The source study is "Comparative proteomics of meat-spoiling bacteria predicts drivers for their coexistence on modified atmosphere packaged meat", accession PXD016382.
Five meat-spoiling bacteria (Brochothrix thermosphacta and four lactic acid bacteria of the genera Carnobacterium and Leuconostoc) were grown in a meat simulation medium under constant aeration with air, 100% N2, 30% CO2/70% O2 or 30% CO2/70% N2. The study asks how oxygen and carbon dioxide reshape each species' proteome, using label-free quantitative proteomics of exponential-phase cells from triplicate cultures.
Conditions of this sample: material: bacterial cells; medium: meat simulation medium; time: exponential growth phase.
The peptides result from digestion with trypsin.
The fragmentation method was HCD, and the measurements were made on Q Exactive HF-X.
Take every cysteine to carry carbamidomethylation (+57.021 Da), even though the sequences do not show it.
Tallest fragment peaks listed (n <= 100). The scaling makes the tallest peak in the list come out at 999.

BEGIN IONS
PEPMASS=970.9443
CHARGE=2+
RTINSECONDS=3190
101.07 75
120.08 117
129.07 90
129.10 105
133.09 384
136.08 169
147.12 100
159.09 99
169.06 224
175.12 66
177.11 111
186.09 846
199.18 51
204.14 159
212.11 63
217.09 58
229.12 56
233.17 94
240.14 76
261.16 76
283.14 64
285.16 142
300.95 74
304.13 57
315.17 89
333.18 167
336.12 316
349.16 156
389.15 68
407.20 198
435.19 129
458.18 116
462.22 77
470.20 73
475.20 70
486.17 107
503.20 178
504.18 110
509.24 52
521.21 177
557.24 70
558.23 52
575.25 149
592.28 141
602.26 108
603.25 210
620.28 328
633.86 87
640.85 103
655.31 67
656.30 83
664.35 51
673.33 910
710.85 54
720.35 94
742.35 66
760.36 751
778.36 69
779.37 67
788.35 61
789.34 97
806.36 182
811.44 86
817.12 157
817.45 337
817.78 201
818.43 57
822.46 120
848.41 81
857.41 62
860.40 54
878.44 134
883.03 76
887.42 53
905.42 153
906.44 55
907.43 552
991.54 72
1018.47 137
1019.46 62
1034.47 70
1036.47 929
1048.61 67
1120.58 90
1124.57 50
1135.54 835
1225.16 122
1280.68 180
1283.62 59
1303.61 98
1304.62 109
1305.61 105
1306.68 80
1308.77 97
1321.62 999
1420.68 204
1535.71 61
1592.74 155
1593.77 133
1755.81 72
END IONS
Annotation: 147.12 is y1 +K | 204.14 is y2 +G | 333.18 is y3 +E | 462.22 is y4 +E | 673.33 is y6 +PN | 760.36 is y7 +S | 907.43 is y8 +F | 1036.47 is y9 +E | 1135.54 is y10 +V | 1321.62 is y11 +W | 1420.68 is y12 +V | 710.85 is y12 2+ | 1535.71 is y13 +D | 1592.74 is y14 +G | 1755.81 is y15 +Y | 186.09 is b2 +GQ | 349.16 is b3 +Y | 521.21 is b5 +GD | 620.28 is b6 +V | 806.36 is b7 +W | 905.42 is b8 +V | 1034.47 is b9 +E | 129.10 is y1-H2O | 315.17 is y3-H2O | 655.31 is y6-H2O | 656.30 is y6-NH3 | 742.35 is y7-H2O | 1018.47 is y9-H2O | 1303.61 is y11-H2O | 169.06 is b2-NH3 | 389.15 is b4-NH3 | 503.20 is b5-H2O | 504.18 is b5-NH3 | 602.26 is b6-H2O | 603.25 is b6-NH3 | 788.35 is b7-H2O | 887.42 is b8-H2O | 592.28 is a6 | 778.36 is a7 | 212.11 is int. PN | 229.12 is int. VE | 336.12 is int. YGD | 435.19 is int. YGDV | 470.20 is int. PNEE | 101.07 is imm Q | 120.08 is imm F | 136.08 is imm Y | 159.09 is imm W | 1304.62 is y11-H2O M+1
Best match: GQYGDVWVEFSPNEEGK
Confidence: 90%
Competing matches: none close
Chemical formula: C87H121N21O30 | Calculated mass: 1939.8588 Da | Matched intensity: 68% | Bond coverage: 14 of 16 | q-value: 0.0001 | Observed mass: 1939.874 Da